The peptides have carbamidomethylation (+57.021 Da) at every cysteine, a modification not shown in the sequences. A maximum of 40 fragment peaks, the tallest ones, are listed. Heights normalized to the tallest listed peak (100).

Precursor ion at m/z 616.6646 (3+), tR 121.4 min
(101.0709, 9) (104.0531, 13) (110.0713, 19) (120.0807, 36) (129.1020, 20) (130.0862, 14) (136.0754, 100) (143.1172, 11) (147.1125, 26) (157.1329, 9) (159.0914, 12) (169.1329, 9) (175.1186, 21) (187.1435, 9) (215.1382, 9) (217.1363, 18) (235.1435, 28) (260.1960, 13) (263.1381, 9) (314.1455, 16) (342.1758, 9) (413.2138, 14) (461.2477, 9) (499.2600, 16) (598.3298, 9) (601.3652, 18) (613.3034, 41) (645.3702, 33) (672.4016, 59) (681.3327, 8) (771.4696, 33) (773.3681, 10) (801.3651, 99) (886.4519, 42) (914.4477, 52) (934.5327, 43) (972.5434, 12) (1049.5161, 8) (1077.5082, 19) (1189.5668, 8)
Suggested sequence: RLNDNMGIYVANQVIK
P(correct): 99%
Other possibilities: -
Molecular formula: C80H134N24O24S | Precursor mass error: -0.2 ppm | Intensity explained: 76% | Bond coverage: 10 of 15 | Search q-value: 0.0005 | Order not shown by the fragments: R1-D4, M6-G7, Q13-V14
Marked peaks: 147.1125 y1, 260.1960 y2, 601.3652 y5, 672.4016 y6, 771.4696 y7, 934.5327 y8, 499.2600 b4, 613.3034 b5, 801.3651 b7, 914.4477 b8, 1077.5082 b9, 681.3327 b12 2+, 129.1020 y1-H2O, 130.0862 y1-NH3, 773.3681 a7, 886.4519 a8, 1049.5161 a9, 235.1435 internal YV-CO, 263.1381 internal YV, 314.1455 internal ANQ, 342.1758 internal NQV, 413.2138 internal VANQ, 101.0709 Imm-Q, 104.0531 Imm-M, 136.0754 Imm-Y

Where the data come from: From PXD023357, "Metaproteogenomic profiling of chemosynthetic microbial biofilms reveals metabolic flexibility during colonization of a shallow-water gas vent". Sample conditions: organism: microbial mat metagenome (Epsilon- and Gammaproteobacteria); material: filamentous microbial biofilm; setting: shallow-water marine gas vent, about 3 m depth; extract: total protein, Laemmli buffer and urea, in-gel trypsin digest; method: label-free nanoLC-MS/MS, C18, Q Exactive HF, data-dependent acquisition. Digestion protease: trypsin.